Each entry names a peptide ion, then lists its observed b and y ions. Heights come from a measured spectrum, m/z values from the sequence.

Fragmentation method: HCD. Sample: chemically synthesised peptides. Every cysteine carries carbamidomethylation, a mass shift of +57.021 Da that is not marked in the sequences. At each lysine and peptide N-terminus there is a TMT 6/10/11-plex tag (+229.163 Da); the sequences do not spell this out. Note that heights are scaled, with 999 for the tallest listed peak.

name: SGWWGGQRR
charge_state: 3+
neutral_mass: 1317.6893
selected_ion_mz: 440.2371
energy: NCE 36
peak_mz: [175.119,560.303,374.224,573.322,572.796,317.202,380.204,501.754,287.164,516.300,759.401,473.244,746.382,258.654,803.404,988.484,860.425,331.220,166.114,459.279]
intensity: [999,928,619,274,155,143,119,119,95,95,95,59,59,48,48,48,36,24,12,12]
assignment: ["y_1","b_3","b_2","y_5","b_8 2+","b_1","y_6 2+","y_8 2+","y_5 2+","y_4","y_6","y_7 2+","b_4","y_4 2+","b_5","b_7","b_6","y_2","y_2 2+","y_3"]

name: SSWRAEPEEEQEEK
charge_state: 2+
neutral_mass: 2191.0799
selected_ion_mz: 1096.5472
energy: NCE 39
peak_mz: [376.276,946.494,505.318,1246.600,762.419,746.415,634.361,891.462,1020.505,317.202,404.234,1301.632,1172.590,590.314,817.452,1430.675]
intensity: [999,599,519,440,330,300,250,250,220,160,160,160,150,90,80,80]
assignment: ["y_1","b_6","y_2","y_8","y_4","b_4","y_3","y_5","y_6","b_1","b_2","b_9","b_8","b_3","b_5","b_10"]

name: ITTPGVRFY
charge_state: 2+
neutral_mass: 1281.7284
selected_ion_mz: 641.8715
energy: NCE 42
peak_mz: [699.424,545.350,940.489,738.393,343.254,444.302,798.492,477.800,839.441,329.150,182.081,641.341,485.251]
intensity: [999,739,629,559,500,420,250,240,160,140,110,110,80]
assignment: ["b_5","b_3","y_8","y_6","b_1","b_2","b_6","b_7 2+","y_7","y_2","y_1","y_5","y_3"]

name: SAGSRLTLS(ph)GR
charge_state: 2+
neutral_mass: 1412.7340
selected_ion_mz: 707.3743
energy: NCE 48
peak_mz: [175.119,317.202,232.140,388.239,532.293,445.261,344.701,688.394,451.766,399.139]
intensity: [999,729,420,410,340,310,280,130,100,70]
assignment: ["y_1","b_1","y_2","b_2","b_4","b_3","b_5 2+","b_5","b_7 2+","y_3"]

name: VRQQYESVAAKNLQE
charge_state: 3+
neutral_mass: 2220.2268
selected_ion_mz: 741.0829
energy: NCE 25
peak_mz: [610.335,645.854,517.285,681.372,860.504,276.119,560.801,860.001,973.565,931.541,1002.578,1033.563,501.793,503.246,917.023,389.203,452.764,1188.679,148.060,307.203,371.232,551.327,1037.594,466.274]
intensity: [999,999,624,531,468,375,343,343,343,312,312,281,187,187,156,125,125,94,62,62,62,62,62,31]
assignment: ["b_8 2+","b_9 2+","b_6 2+","b_10 2+","y_5","y_2","b_7 2+","b_11 2+","b_13 2+","y_6","y_7","b_6","y_7 2+","y_4","b_12 2+","y_3","b_5 2+","y_9","y_1","b_3 2+","b_4 2+","y_8 2+","b_14 2+","y_6 2+"]

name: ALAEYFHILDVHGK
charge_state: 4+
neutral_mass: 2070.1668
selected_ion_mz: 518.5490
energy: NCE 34
peak_mz: [433.297,701.882,285.682,335.216,531.284,614.371,777.434,924.503,574.343,505.813,570.356,587.827,449.271,383.231,485.328,897.536,376.276,644.369,647.877,751.416,414.291,486.608,669.424,392.729,432.254,784.451,301.207,729.409,546.966,565.973,1010.620,1061.562]
intensity: [999,649,629,569,430,430,330,310,300,220,190,170,160,150,140,90,80,80,70,70,60,60,50,40,40,40,30,30,20,20,20,10]
assignment: ["y_2","b_10 2+","y_3 2+","y_4 2+","b_7 2+","b_4","b_5","b_6","y_8 2+","y_7 2+","y_3","b_8 2+","y_6 2+","y_8 3+","b_3","y_6","y_1","b_9 2+","y_9 2+","b_11 2+","b_2","y_10 3+","y_4","y_5 2+","y_9 3+","y_5","b_1","y_10 2+","b_12 3+","b_13 3+","y_7","b_7"]

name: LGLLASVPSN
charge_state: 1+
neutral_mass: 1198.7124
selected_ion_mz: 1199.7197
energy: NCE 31
peak_mz: [784.513,883.581,697.481,626.444,513.360,317.146,343.254,400.276,1067.666]
intensity: [999,509,440,340,240,70,60,60,30]
assignment: ["b_6","b_7","b_5","b_4","b_3","y_3","b_1","b_2","b_9"]

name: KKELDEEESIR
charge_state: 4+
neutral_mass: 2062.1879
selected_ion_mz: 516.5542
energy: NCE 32
peak_mz: [434.618,563.661,592.671,175.119,520.646,358.581,762.363,477.632,375.235,630.366,396.276,504.278,888.503,633.320,315.567,294.218,651.423,844.987,877.390,990.474,288.203,537.368,738.891,715.945,780.466]
intensity: [999,300,300,280,230,220,190,170,120,110,100,100,80,60,40,30,30,30,30,30,20,20,20,10,10]
assignment: ["b_5 3+","b_8 3+","b_9 3+","y_1","b_7 3+","b_3 3+","y_6","b_6 3+","y_3","b_10 3+","b_4 3+","y_4","b_9 2+","y_5","b_2 3+","b_1 2+","b_5 2+","b_8 2+","y_7","y_8","y_2","b_3 2+","y_10 2+","b_6 2+","b_7 2+"]

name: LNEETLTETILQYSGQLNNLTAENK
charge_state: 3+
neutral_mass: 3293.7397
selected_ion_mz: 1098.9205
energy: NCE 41
peak_mz: [376.276,816.430,929.514,490.319,791.446,343.254,619.361,715.382,586.340,690.398,1159.604,457.297,1030.562,1260.652,1132.616]
intensity: [999,879,819,569,569,430,420,420,340,340,330,210,210,170,150]
assignment: ["y_1","b_5","b_6","y_2","y_5","b_1","y_3","b_4","b_3","y_4","b_8","b_2","b_7","b_9","y_8"]

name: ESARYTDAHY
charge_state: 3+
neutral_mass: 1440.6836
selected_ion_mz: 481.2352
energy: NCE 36
peak_mz: [526.764,562.283,182.081,319.140,1052.521,337.195,446.245,469.251,517.282,630.812,1123.558,359.213,390.177]
intensity: [999,180,40,40,30,20,20,20,20,20,20,10,10]
assignment: ["b_7 2+","b_8 2+","y_1","y_2","b_7","b_4 2+","b_2","b_6 2+","b_3","b_9 2+","b_8","b_1","y_3"]

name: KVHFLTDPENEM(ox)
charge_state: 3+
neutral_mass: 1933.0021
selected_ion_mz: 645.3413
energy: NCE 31
peak_mz: [650.395,166.053,763.443,820.464,542.358,485.816,592.881,884.985,412.281,295.096,409.139,635.234,698.921,587.428,1299.782,686.497,823.555,970.624]
intensity: [999,240,220,150,110,90,80,80,60,50,30,30,30,20,20,10,10,10]
assignment: ["b_7 2+","y_1","b_9 2+","b_10 2+","b_5 2+","b_4 2+","b_6 2+","b_11 2+","b_3 2+","y_2","y_3","y_5","b_8 2+","b_1","b_7","b_2","b_3","b_4"]

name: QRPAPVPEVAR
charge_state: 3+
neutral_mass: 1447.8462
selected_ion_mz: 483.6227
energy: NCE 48
peak_mz: [175.119,571.320,345.224,439.774,358.229,390.240,341.714,257.669,552.822,474.267,767.441,246.156,935.531,286.164,488.301,306.195,514.330,670.388,682.420,838.478,878.541,611.383,779.473,1104.636]
intensity: [999,490,380,330,310,310,300,190,170,120,120,110,110,80,80,70,40,40,30,30,30,20,10,10]
assignment: ["y_1","y_5","y_3","b_6 2+","b_1","b_5 2+","b_4 2+","b_2 2+","b_8 2+","y_4","y_7","y_2","y_9","y_5 2+","b_7 2+","b_3 2+","b_2","y_6","b_4","y_8","b_6","b_3","b_5","b_8"]

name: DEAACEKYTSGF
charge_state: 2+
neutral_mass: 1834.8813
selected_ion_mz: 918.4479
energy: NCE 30
peak_mz: [713.358,763.882,631.826,345.197,474.240,807.398,835.908,545.277,616.314,905.387,931.509,776.345,1362.656,1220.582,1291.619,1491.699,1060.551,310.140,166.086,223.108,411.187,574.251,1262.645,1425.708]
intensity: [999,939,869,799,699,639,519,420,330,260,250,160,160,150,150,130,80,40,30,30,30,30,30,20]
assignment: ["b_8 2+","b_9 2+","b_7 2+","b_1","b_2","b_10 2+","b_11 2+","b_3","b_4","b_6","y_6","b_5","y_10","y_8","y_9","y_11","y_7","y_3","y_1","y_2","y_4","y_5","b_7","b_8"]

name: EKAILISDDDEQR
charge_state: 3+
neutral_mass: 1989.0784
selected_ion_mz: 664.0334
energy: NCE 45
peak_mz: [394.258,303.178,450.800,175.119,432.220,507.342,547.247,662.274,358.739,359.213,864.333,716.471,787.508,977.417,1090.501,900.592,563.884,664.913,777.301,722.427,1013.676,1203.585,1274.622,779.940,607.400]
intensity: [999,909,879,729,699,599,490,420,400,290,230,220,200,150,150,140,110,80,70,60,60,60,60,40,30]
assignment: ["b_3 2+","y_2","b_4 2+","y_1","y_3","b_5 2+","y_4","y_5","b_2 2+","b_1","y_7","b_2","b_3","y_8","y_9","b_4","b_6 2+","b_8 2+","y_6","b_9 2+","b_5","y_10","y_11","b_10 2+","b_7 2+"]